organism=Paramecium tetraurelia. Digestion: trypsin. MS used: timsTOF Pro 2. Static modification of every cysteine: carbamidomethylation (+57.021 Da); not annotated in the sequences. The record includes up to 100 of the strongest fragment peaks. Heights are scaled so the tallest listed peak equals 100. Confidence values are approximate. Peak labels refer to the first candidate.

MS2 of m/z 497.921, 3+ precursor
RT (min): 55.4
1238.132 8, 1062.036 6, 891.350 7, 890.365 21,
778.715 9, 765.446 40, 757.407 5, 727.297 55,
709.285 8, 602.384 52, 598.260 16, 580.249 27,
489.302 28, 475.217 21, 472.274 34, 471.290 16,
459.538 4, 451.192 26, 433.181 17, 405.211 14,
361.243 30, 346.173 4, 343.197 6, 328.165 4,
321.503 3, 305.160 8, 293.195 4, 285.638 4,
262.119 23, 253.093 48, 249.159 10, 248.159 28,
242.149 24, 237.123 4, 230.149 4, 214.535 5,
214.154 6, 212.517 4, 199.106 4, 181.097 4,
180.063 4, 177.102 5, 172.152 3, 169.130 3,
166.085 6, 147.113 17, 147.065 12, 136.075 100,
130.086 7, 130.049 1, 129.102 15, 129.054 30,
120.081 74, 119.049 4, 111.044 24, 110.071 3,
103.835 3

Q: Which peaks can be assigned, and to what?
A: 136.08: immonium Y; 120.08: immonium F; 727.30: b6; 602.38: y5; 253.09: b2; 765.45: y6; 472.27: y4-NH3; 361.24: y3; 248.16: y2; 489.30: y4; 580.25: b5-H2O; 451.19: b4; 242.15: internal LQ; 475.22: internal PTFE; 890.37: b7; 433.18: b4-H2O; 147.11: y1; 471.29: y4-H2O; 598.26: b5; 129.10: y1-H2O; 405.21: internal YLQ; 709.29: b6-H2O; 130.09: y1-NH3; 214.15: internal LQ-CO; 343.20: internal QLT; 230.15: y2-H2O; 199.11: internal PT; 328.17: internal PTF-H2O; 346.17: internal PTF; 181.10: internal PT-H2O; 110.07: immonium H

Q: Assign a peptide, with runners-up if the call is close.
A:
  DHPTFEYLQLTK, 99%

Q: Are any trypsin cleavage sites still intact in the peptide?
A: None.

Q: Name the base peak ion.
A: m/z 136.075 corresponds to immonium Y, i.e. the immonium ion of tyrosine.

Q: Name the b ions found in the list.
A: b2, b4, b5, b6 and b7.

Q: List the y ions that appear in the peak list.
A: y1, y2, y3, y4, y5 and y6.